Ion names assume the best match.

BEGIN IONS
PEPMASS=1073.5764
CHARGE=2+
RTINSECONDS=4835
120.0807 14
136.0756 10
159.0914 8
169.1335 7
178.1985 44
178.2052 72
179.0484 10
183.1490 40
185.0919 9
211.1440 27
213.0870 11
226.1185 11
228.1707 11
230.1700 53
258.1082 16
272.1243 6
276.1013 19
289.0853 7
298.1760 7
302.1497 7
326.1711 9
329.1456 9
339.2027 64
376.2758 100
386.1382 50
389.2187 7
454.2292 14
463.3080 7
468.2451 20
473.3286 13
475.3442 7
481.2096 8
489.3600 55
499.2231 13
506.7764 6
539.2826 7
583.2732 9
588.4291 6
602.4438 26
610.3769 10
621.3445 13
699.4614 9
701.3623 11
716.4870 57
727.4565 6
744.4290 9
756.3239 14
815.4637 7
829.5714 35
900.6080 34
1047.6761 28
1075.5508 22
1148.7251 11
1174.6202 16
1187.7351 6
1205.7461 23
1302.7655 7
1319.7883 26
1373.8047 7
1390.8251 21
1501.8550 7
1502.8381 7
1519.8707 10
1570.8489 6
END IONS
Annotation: 120.08 (imm(F)), 183.15 (internal PL-CO), 185.09 (internal DP-CO), 211.14 (internal PL), 213.09 (internal DP), 230.17 (whole tag), 258.11 (internal QE), 289.09 (b2), 326.17 (internal DPL), 329.15 (internal QEA), 339.20 (internal PLQ), 376.28 (y1), 386.14 (b3), 454.23 (internal DPLQ), 468.25 (internal PLQE), 481.21 (b4-H2O), 489.36 (y2), 499.22 (b4), 539.28 (internal PLQEA), 602.44 (y3), 699.46 (y4-NH3), 716.49 (y4), 756.32 (b6), 815.46 (y13-H2O++), 829.57 (y5), 900.61 (y6), 1047.68 (y7), 1148.73 (y8), 1187.74 (y9-H2O), 1205.75 (y9), 1302.77 (y10-NH3), 1319.79 (y10), 1373.80 (y11-NH3), 1390.83 (y11), 1501.86 (y12-H2O), 1502.84 (y12-NH3), 1519.87 (y12)
Best hit: (ac)-MDPLQEANGTFALNLLK(tmt)
Conf.: very high
Formula: C93[13C]4H157N22[15N]O29S; Theoretical neutral mass: 2145.1343 Da; Error: +1.8 ppm; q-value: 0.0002; Neutral mass: 2145.138 Da; Order not fixed by the main ion series: M1-D2

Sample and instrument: The sample was taken from Mus musculus. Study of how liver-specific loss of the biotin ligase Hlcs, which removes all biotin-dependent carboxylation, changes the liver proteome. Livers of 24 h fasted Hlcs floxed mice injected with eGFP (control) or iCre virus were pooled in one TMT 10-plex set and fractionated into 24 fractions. The sample: run type: fraction series; material: liver; genotype: Hlcs floxed; time: 24 h fasted; tmt mix: eGFP-injected control and iCre-injected Hlcs liver knockout; fraction: 6. Cleavage enzyme: trypsin. Spectra from Orbitrap Fusion Lumos, fragmentation method HCD.